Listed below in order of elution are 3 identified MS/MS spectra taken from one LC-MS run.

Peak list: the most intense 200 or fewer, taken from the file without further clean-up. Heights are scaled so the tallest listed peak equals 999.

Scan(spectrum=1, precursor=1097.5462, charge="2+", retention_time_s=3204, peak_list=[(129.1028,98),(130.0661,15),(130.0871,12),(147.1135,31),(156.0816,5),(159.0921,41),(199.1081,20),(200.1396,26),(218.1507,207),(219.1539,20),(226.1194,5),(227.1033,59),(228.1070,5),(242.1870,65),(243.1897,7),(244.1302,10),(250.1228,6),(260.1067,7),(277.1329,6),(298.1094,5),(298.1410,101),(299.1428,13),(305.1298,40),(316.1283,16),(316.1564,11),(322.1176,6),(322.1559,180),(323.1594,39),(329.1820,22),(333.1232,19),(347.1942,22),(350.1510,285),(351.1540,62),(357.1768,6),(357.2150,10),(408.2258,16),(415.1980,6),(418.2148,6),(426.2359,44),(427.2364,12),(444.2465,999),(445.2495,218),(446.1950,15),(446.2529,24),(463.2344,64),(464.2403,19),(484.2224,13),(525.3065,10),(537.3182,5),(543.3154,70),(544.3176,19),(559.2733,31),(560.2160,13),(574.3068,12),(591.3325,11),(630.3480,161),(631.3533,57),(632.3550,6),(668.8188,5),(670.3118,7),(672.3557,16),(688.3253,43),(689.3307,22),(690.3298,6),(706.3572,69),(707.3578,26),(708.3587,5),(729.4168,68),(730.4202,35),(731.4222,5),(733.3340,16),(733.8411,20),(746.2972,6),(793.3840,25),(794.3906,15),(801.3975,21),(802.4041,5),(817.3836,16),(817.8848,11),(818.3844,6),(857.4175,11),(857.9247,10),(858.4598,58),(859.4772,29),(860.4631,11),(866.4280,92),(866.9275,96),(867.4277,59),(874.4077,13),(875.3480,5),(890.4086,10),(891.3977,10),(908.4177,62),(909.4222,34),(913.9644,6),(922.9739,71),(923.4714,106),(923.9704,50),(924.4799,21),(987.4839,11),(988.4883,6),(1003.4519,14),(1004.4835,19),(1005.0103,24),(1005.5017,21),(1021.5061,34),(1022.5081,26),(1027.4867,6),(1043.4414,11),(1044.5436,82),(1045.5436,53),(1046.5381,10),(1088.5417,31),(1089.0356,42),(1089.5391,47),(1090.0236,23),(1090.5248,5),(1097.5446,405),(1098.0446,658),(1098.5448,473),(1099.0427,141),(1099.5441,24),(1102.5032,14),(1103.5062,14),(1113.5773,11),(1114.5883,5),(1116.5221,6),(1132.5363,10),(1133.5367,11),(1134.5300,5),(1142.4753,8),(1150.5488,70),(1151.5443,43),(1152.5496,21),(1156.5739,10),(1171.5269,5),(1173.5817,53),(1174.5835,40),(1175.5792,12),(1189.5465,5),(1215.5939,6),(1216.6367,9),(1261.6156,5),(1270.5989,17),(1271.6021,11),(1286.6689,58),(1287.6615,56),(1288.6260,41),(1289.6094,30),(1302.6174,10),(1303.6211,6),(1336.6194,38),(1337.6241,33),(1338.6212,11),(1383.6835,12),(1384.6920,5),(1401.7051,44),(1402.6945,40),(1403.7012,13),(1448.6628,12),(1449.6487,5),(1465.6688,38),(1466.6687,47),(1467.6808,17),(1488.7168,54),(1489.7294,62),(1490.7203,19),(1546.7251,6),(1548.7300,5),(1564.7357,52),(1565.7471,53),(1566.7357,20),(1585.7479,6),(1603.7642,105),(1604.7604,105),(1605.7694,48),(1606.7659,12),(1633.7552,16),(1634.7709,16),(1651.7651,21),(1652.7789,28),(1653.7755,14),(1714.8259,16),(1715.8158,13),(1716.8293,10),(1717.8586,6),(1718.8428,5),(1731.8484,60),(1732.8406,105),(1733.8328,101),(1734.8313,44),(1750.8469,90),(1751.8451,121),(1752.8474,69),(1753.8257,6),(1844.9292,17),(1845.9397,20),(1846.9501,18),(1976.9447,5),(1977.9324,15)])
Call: WYIKDSDLEWEVSVPEAK, probability 99%
Modifications: none
Elemental formula: C102H148N22O32
Precursor mass error: +6.8 ppm
Species: Homo sapiens
Precursor neutral mass: 2193.078 Da
Assigned peaks: y1-H2O at 129.1028, y1-NH3 at 130.0871, y1 at 147.1135, imm(W) at 159.0921, PE-CO internal at 199.1081, y2-H2O at 200.1396, y2 at 218.1507, y2 iso1 at 219.1539, PE internal at 227.1033, PE internal iso1 at 228.1070, IK internal at 242.1870, IK internal iso1 at 243.1897, KD internal at 244.1302, PEA internal at 298.1410, PEA internal iso1 at 299.1428, EW internal at 316.1283, a2 at 322.1559, a2 iso1 at 323.1594, y3-H2O at 329.1820, y3 at 347.1942, b2 at 350.1510, b2 iso1 at 351.1540, IKD internal at 357.2150, WEV internal at 415.1980, y4-H2O at 426.2359, y4-H2O iso1 at 427.2364, y4 at 444.2465, y4 iso1 at 445.2495, y4 iso2 at 446.2529, b3 at 463.2344, b3 iso1 at 464.2403, y5-H2O at 525.3065, y5 at 543.3154, y5 iso1 at 544.3176, b4-NH3 at 574.3068, b4 at 591.3325, y6 at 630.3480, y6 iso1 at 631.3533, y6 iso2 at 632.3550, b10++ at 668.8188, b5 at 706.3572, b5 iso1 at 707.3578, b5 iso2 at 708.3587, y7 at 729.4168, y7 iso1 at 730.4202, y7 iso2 at 731.4222, b11++ at 733.3340, b11++ iso1 at 733.8411, b6 at 793.3840, b6 iso1 at 794.3906, b13-H2O++ at 817.3836, b13-H2O++ iso1 at 817.8848, b13-H2O++ iso2 at 818.3844, y15-H2O++ at 857.4175, y15-H2O++ iso1 at 857.9247, y8 at 858.4598, y15++ at 866.4280, y15++ iso1 at 866.9275, y15++ iso2 at 867.4277, b7-H2O at 890.4086, b7-NH3 at 891.3977, b7 at 908.4177, b7 iso1 at 909.4222, y16-H2O++ at 913.9644, y16++ at 922.9739, y16++ iso1 at 923.4714, y16++ iso2 at 923.9704, y16++ iso3 at 924.4799, b8 at 1021.5061, b8 iso1 at 1022.5081, y9 at 1044.5436, y9 iso1 at 1045.5436, y9 iso2 at 1046.5381, parent-H2O++ at 1088.5417, parent-H2O++ iso1 at 1089.0356, parent-H2O++ iso2 at 1089.5391, parent++ at 1097.5446, parent++ iso1 at 1098.0446, parent++ iso2 at 1098.5448, parent++ iso3 at 1099.0427, b9-H2O at 1132.5363, b9-H2O iso1 at 1133.5367, b9-H2O iso2 at 1134.5300, b9 at 1150.5488, b9 iso1 at 1151.5443, b9 iso2 at 1152.5496, y10 at 1173.5817, y10 iso1 at 1174.5835, y10 iso2 at 1175.5792, y11 at 1286.6689, y11 iso1 at 1287.6615, b10 at 1336.6194, b10 iso1 at 1337.6241, b10 iso2 at 1338.6212, y12-H2O at 1383.6835, y12-H2O iso1 at 1384.6920, y12 at 1401.7051, b11 at 1465.6688, b11 iso1 at 1466.6687, b11 iso2 at 1467.6808, y13 at 1488.7168, y13 iso1 at 1489.7294, y13 iso2 at 1490.7203, b12-H2O at 1546.7251, b12 at 1564.7357, b12 iso1 at 1565.7471, y14-H2O at 1585.7479, y14 at 1603.7642, y14 iso1 at 1604.7604, y14 iso2 at 1605.7694, y14 iso3 at 1606.7659, b13-H2O at 1633.7552, b13-H2O iso1 at 1634.7709, b13 at 1651.7651, b13 iso1 at 1652.7789, b13 iso2 at 1653.7755, y15-NH3 at 1714.8259, y15-NH3 iso1 at 1715.8158, y15-NH3 iso2 at 1716.8293, y15 at 1731.8484, b14-H2O at 1732.8406, b14-H2O iso1 at 1733.8328, b14-H2O iso2 at 1734.8313, b14 at 1750.8469, b14 iso1 at 1751.8451, b14 iso2 at 1752.8474, y16 at 1844.9292, y16 iso1 at 1845.9397, y16 iso2 at 1846.9501, b16 at 1976.9447

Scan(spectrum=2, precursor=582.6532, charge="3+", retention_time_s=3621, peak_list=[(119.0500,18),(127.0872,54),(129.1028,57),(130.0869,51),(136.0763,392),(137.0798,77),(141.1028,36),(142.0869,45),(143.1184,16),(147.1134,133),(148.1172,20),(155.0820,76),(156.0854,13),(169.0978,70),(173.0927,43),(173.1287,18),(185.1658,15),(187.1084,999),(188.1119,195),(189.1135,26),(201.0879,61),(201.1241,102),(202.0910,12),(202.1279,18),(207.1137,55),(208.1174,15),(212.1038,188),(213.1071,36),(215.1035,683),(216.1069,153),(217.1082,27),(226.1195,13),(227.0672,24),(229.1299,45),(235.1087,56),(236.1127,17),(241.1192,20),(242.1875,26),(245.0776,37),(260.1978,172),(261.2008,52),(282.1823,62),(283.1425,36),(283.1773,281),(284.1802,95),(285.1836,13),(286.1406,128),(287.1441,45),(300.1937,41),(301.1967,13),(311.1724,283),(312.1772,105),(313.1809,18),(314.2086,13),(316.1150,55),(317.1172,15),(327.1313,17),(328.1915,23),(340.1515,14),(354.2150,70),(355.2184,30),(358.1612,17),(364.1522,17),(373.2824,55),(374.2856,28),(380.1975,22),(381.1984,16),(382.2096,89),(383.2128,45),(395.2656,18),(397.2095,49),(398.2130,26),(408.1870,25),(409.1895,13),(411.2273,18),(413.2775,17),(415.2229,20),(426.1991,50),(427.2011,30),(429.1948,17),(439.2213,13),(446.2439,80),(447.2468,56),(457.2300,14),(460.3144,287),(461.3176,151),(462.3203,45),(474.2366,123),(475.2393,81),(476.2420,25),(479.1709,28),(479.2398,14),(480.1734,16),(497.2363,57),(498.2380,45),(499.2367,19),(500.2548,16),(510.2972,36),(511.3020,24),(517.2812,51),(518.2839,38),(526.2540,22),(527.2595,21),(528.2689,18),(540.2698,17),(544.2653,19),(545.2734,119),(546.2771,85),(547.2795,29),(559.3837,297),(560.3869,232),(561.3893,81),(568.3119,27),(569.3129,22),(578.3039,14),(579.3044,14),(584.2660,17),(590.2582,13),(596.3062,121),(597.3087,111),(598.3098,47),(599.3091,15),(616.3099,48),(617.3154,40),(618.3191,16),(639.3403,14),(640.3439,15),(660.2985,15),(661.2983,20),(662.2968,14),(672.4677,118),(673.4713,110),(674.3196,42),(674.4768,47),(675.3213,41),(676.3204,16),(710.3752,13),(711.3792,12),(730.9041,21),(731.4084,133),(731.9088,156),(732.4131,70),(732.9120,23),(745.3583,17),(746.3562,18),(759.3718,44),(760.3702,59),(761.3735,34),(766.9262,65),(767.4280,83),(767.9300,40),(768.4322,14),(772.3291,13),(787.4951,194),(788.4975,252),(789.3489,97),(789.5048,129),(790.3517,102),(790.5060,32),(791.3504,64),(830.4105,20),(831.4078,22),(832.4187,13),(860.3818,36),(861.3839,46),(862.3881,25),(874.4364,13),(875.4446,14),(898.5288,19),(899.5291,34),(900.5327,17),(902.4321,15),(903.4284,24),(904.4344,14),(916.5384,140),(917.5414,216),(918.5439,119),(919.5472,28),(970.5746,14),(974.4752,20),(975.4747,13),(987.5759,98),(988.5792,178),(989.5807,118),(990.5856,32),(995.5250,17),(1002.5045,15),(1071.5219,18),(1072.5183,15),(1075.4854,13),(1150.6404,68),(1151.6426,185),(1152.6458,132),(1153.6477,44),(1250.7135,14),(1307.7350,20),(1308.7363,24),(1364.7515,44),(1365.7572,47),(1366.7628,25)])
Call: DVAPGGVYAEDIVSIIK, probability 99%
Modifications: none
Elemental formula: C79H128N18O26
Precursor mass error: +7.5 ppm
Species: Homo sapiens
Precursor neutral mass: 1744.938 Da
Assigned peaks: PG-CO internal at 127.0872, y1-H2O at 129.1028, y1-NH3 at 130.0869, imm(Y) at 136.0763, imm(Y) iso1 at 137.0798, AP-CO internal at 141.1028, y1 at 147.1134, y1 iso1 at 148.1172, PG internal at 155.0820, PG internal iso1 at 156.0854, AP internal at 169.0978, AE-CO internal at 173.0927, SI-CO internal at 173.1287, a2 at 187.1084, a2 iso1 at 188.1119, a2 iso2 at 189.1135, AE internal at 201.0879, SI internal at 201.1241, AE internal iso1 at 202.0910, SI internal iso1 at 202.1279, YA-CO internal at 207.1137, YA-CO internal iso1 at 208.1174, PGG internal at 212.1038, PGG internal iso1 at 213.1071, b2 at 215.1035, b2 iso1 at 216.1069, b2 iso2 at 217.1082, APG internal at 226.1195, ED-H2O internal at 227.0672, YA internal at 235.1087, YA internal iso1 at 236.1127, y2-H2O at 242.1875, ED internal at 245.0776, y2 at 260.1978, y2 iso1 at 261.2008, IVS-H2O internal at 282.1823, APGG internal at 283.1425, b3 at 286.1406, b3 iso1 at 287.1441, IVS internal at 300.1937, IVS internal iso1 at 301.1967, PGGV internal at 311.1724, PGGV internal iso1 at 312.1772, PGGV internal iso2 at 313.1809, SII internal at 314.2086, AED internal at 316.1150, AED internal iso1 at 317.1172, EDI-H2O internal at 340.1515, EDI internal at 358.1612, YAE internal at 364.1522, y3 at 373.2824, y3 iso1 at 374.2856, IVSI internal at 413.2775, DIVS internal at 415.2229, EDIV internal at 457.2300, y4 at 460.3144, y4 iso1 at 461.3176, y4 iso2 at 462.3203, PGGVY internal at 474.2366, PGGVY internal iso1 at 475.2393, PGGVY internal iso2 at 476.2420, b6 at 497.2363, PGGVYA internal at 545.2734, PGGVYA internal iso1 at 546.2771, PGGVYA internal iso2 at 547.2795, y5 at 559.3837, a7 at 568.3119, b7 at 596.3062, y6 at 672.4677, y14++ at 730.9041, b8 at 759.3718, y7 at 787.4951, b9 at 830.4105, y8-H2O at 898.5288, y8 at 916.5384, y9 at 987.5759, y10 at 1150.6404

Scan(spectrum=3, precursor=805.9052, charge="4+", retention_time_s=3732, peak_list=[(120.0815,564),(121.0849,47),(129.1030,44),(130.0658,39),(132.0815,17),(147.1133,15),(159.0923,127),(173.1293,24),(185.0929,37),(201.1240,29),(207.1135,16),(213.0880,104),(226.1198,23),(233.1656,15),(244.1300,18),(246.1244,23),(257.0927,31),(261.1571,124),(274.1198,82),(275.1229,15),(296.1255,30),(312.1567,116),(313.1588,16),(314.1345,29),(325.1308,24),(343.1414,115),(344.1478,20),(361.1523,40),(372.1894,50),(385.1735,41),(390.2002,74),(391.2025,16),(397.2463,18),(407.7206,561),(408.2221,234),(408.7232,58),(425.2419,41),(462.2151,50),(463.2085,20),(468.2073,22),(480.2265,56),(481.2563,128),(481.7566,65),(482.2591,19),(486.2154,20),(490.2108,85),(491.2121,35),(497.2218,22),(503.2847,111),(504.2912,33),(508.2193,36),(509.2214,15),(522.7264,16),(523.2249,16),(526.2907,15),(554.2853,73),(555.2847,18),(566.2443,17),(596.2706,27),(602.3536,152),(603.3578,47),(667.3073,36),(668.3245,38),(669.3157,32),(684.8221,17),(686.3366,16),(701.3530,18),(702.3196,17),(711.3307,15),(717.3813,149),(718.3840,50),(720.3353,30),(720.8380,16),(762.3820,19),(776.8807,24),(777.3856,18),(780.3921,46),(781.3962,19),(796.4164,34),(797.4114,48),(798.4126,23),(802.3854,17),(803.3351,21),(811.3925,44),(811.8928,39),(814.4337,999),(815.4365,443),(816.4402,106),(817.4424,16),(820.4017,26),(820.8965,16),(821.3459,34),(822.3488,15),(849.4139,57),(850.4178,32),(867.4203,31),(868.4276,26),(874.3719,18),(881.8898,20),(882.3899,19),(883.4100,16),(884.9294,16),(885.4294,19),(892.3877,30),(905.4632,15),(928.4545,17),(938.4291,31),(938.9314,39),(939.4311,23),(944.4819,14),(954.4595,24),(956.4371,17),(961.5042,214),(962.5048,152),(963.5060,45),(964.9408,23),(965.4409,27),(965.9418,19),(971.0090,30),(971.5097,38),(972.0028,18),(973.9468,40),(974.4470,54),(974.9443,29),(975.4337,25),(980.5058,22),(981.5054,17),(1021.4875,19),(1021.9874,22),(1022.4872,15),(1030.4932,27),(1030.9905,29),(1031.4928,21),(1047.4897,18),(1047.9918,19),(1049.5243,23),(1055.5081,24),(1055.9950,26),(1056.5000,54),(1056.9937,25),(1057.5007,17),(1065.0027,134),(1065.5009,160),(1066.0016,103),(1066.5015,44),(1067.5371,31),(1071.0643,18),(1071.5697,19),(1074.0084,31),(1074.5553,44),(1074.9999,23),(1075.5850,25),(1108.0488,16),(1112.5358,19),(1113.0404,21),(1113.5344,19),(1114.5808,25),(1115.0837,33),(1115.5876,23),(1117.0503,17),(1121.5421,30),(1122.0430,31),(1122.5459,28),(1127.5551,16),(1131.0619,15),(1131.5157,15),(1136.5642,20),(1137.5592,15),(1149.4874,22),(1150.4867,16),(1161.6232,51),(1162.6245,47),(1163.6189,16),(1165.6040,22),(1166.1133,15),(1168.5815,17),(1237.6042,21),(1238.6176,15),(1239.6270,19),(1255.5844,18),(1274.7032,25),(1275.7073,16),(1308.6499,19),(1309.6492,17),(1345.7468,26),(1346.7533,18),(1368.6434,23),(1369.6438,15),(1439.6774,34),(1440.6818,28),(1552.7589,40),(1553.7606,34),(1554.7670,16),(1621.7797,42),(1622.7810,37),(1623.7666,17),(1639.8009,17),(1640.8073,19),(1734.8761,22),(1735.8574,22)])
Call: WSSFPSEATSSLSEEHLALSLFPDVLENK, probability 99%
Modifications: none
Elemental formula: C145H218N34O49
Precursor mass error: +9.5 ppm
Species: Homo sapiens
Precursor neutral mass: 3219.592 Da
Assigned peaks: imm(F) at 120.0815, imm(F) iso1 at 121.0849, y1-H2O at 129.1030, y1 at 147.1133, imm(W) at 159.0923, SL-CO internal at 173.1293, PS internal at 185.0929, SL internal at 201.1240, PD internal at 213.0880, y2-NH3 at 244.1300, a2 at 246.1244, y2 at 261.1571, b2 at 274.1198, b2 iso1 at 275.1229, PSE-H2O internal at 296.1255, PDV internal at 312.1567, PDV internal iso1 at 313.1588, PSE internal at 314.1345, b3-H2O at 343.1414, b3-H2O iso1 at 344.1478, b3 at 361.1523, y3-H2O at 372.1894, PSEA internal at 385.1735, y3 at 390.2002, y3 iso1 at 391.2025, y7++ at 407.7206, y7++ iso1 at 408.2221, y7++ iso2 at 408.7232, PDVL internal at 425.2419, a4 at 480.2265, y8++ at 481.2563, y8++ iso1 at 481.7566, y8++ iso2 at 482.2591, b4-H2O at 490.2108, b4-H2O iso1 at 491.2121, y4 at 503.2847, y4 iso1 at 504.2912, b4 at 508.2193, b4 iso1 at 509.2214, PDVLE internal at 554.2853, PDVLE internal iso1 at 555.2847, y5 at 602.3536, y5 iso1 at 603.3578, PDVLEN internal at 668.3245, y6 at 717.3813, y6 iso1 at 718.3840, y7-H2O at 796.4164, y7-NH3 at 797.4114, y7-NH3 iso1 at 798.4126, b7-H2O at 803.3351, y7 at 814.4337, y7 iso1 at 815.4365, y7 iso2 at 816.4402, y7 iso3 at 817.4424, b7 at 821.3459, b7 iso1 at 822.3488, b8-H2O at 874.3719, b16++ at 881.8898, b16++ iso1 at 882.3899, b8 at 892.3877, b17++ at 938.4291, b17++ iso1 at 938.9314, b17++ iso2 at 939.4311, y8-NH3 at 944.4819, y8 at 961.5042, y8 iso1 at 962.5048, y8 iso2 at 963.5060, b18-H2O++ at 964.9408, b18-H2O++ iso1 at 965.4409, b18-H2O++ iso2 at 965.9418, y17++ at 971.0090, y17++ iso1 at 971.5097, y17++ iso2 at 972.0028, b18++ at 973.9468, b18++ iso1 at 974.4470, b18++ iso2 at 974.9443, b9-H2O at 975.4337, b19-H2O++ at 1021.4875, b19-H2O++ iso1 at 1021.9874, b19-H2O++ iso2 at 1022.4872, b19++ at 1030.4932, b19++ iso1 at 1030.9905, b19++ iso2 at 1031.4928, b20-H2O++ at 1065.0027, b20-H2O++ iso1 at 1065.5009, b20-H2O++ iso2 at 1066.0016, b20-H2O++ iso3 at 1066.5015, y19++ at 1071.0643, y19++ iso1 at 1071.5697, b20++ at 1074.0084, y20++ at 1114.5808, y20++ iso1 at 1115.0837, y20++ iso2 at 1115.5876, b21-H2O++ at 1121.5421, b21-H2O++ iso1 at 1122.0430, b21-H2O++ iso2 at 1122.5459, b11-H2O at 1149.4874, b11-H2O iso1 at 1150.4867, y10 at 1161.6232, y10 iso1 at 1162.6245, y10 iso2 at 1163.6189, y11 at 1274.7032, y11 iso1 at 1275.7073, y24++ at 1308.6499, y12 at 1345.7468, y12 iso1 at 1346.7533

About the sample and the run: Source organism: Homo sapiens. Digestion protease: trypsin. The data were collected using HCD fragmentation.